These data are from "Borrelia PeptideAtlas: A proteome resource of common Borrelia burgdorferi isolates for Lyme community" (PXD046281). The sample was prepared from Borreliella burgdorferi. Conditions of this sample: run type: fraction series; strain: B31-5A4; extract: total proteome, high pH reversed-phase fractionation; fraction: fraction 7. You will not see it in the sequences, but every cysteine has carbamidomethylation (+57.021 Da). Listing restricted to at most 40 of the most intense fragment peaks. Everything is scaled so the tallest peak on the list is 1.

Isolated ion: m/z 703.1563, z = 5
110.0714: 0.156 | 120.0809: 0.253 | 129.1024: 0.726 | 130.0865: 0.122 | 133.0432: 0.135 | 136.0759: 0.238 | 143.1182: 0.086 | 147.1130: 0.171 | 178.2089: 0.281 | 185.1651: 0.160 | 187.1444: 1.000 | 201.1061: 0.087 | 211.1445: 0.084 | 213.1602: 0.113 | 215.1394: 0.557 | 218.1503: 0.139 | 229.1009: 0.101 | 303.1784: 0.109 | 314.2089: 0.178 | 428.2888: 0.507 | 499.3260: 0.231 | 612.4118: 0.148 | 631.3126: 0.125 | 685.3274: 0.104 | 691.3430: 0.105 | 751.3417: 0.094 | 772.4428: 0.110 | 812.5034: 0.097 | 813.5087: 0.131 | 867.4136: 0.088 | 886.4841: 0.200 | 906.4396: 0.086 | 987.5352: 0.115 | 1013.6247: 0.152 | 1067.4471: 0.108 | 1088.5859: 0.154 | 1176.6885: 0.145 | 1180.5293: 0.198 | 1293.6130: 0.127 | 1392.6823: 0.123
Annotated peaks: -
Best match: unidentified
Measured neutral mass: 3510.745 Da